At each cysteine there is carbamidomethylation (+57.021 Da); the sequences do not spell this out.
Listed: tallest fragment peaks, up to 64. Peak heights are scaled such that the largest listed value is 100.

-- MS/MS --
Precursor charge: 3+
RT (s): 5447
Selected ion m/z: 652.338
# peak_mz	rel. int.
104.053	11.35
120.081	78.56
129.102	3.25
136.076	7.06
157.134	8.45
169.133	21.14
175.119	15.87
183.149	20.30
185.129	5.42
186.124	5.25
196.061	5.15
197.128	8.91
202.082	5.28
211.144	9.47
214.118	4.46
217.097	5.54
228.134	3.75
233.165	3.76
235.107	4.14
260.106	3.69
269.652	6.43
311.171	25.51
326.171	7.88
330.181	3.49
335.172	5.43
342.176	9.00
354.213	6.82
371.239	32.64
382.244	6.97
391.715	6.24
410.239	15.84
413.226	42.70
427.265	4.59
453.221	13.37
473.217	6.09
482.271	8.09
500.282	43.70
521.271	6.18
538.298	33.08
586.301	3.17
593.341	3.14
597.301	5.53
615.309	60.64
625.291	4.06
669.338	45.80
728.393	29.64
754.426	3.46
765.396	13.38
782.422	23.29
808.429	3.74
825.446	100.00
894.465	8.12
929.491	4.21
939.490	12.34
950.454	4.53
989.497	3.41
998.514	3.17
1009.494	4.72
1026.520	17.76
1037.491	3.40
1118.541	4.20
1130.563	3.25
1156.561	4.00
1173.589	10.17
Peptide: PVNVQMLFSNPLDEPVR [almost certain, 99%]
Mods: none; Chemical formula: C87H139N23O26S; Theoretical neutral mass: 1953.9982 Da; Intensity explained: 88%; Bond coverage: 14 of 16; Observed mass: 1953.992 Da
Peak assignments: y7 = 825.45, imm F = 120.08, y5 = 615.31, b6 = 669.34, y4 = 500.28, y7++ = 413.23, b5 = 538.30, y3 = 371.24, y6 = 728.39, b3 = 311.17, b7 = 782.42, a2 = 169.13, internal PL-CO = 183.15, y9 = 1026.52, y1 = 175.12, b4 = 410.24, b7-NH3 = 765.40, y8 = 939.49, imm M = 104.05, y10 = 1173.59, internal PL = 211.14, internal NVQ = 342.18, b2 = 197.13, y4-H2O = 482.27, internal PLD = 326.17, a4 = 382.24, y3-NH3 = 354.21, b5-NH3 = 521.27, internal NVQM = 473.22, internal FS-H2O = 217.10, y5-H2O = 597.30, internal SN = 202.08, y3++ = 186.12, y9-NH3 = 1009.49, internal VN = 214.12, b8 = 929.49, internal FS = 235.11, y10-NH3 = 1156.56, internal VQ = 228.13, internal QM = 260.11, a7 = 754.43, b10 = 1130.56, b9-H2O = 998.51

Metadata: The sample was obtained from Homo sapiens. The sample: material: saliva; clinical group: healthy; fraction: 6. Digestion enzyme: trypsin. Which fragmentation method? HCD.